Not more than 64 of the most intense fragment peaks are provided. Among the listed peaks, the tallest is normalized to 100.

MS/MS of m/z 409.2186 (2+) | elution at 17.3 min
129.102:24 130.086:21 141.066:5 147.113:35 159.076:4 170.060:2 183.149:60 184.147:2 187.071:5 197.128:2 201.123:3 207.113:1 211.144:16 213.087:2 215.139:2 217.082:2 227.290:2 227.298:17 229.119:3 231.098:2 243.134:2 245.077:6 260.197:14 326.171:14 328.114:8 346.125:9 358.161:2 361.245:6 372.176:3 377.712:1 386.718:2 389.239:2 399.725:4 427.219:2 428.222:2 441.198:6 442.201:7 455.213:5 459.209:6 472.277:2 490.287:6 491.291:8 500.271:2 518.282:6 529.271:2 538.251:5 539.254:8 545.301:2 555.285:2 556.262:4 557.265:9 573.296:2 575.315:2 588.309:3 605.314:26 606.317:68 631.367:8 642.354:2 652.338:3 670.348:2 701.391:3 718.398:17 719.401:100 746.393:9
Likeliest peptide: ADIEEIK, very high
Mods: none | Elemental formula: C35H60N8O14 | Theoretical neutral mass: 816.4229 Da | Error: -0.3 ppm | Intensity explained: 21% | Taxon: Homo sapiens | Order taken from the database: none
Fragment assignments:
| m/z | ion |
|---|---|
| 129.102 | y1-H2O |
| 130.086 | y1-NH3 |
| 147.113 | y1 |
| 159.076 | a2 |
| 187.071 | b2 |
| 260.197 | y2 |
| 389.239 | y3 |
| 500.271 | y4-H2O |
| 518.282 | y4 |
| 631.367 | y5 |
| 746.393 | y6 |

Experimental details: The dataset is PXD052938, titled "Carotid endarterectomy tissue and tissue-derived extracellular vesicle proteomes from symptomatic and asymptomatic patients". Derived from Homo sapiens. Digestion of the proteins employed trypsin. Setup: Orbitrap Exploris 480, HCD.